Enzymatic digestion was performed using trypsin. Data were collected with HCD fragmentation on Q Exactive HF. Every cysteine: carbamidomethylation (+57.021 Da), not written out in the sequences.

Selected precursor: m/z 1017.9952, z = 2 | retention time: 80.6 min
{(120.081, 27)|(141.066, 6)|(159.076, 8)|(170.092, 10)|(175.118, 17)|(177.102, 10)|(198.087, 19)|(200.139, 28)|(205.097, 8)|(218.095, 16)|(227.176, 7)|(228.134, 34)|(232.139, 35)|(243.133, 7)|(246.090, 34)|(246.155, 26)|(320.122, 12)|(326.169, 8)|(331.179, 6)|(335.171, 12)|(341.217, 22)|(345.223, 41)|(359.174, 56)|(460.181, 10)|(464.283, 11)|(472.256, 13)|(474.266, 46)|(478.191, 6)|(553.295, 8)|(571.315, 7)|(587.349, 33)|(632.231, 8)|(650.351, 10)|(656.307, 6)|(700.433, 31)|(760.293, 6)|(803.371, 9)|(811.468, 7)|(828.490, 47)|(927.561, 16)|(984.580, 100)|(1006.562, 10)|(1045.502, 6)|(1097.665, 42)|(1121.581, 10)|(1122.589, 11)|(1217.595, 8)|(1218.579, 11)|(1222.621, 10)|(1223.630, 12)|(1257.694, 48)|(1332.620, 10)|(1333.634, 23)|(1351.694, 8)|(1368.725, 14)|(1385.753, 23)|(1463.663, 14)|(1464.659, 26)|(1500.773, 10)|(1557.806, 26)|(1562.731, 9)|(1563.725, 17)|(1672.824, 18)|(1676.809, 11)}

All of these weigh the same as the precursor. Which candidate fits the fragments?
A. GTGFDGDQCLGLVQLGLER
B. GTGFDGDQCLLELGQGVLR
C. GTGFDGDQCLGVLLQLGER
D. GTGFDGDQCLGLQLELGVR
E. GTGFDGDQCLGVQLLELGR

Best fit: E

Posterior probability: 99%
Marked peaks: {"immonium F": 120.081, "b2-H2O+": 141.066, "b2+": 159.076, "y1+": 175.118, "int GF-CO": 177.102, "b3-H2O+": 198.087, "int VQ-CO": 200.139, "int GF": 205.097, "int LL": 227.176, "int VQ": 228.134, "y2+": 232.139, "int LE": 243.133, "int GFD": 320.122, "int VQL": 341.217, "y3+": 345.223, "b5-H2O+": 460.181, "y4+": 474.266, "b5+": 478.191, "y5+": 587.349, "b7-H2O+": 632.231, "y6+": 700.433, "b8-H2O+": 760.293, "y7-NH3+": 811.468, "y7+": 828.490, "y8+": 927.561, "y9+": 984.580, "y10+": 1097.665, "y11+": 1257.694, "y12-NH3+": 1368.725, "y12+": 1385.753, "y13+": 1500.773, "y14+": 1557.806, "y15+": 1672.824}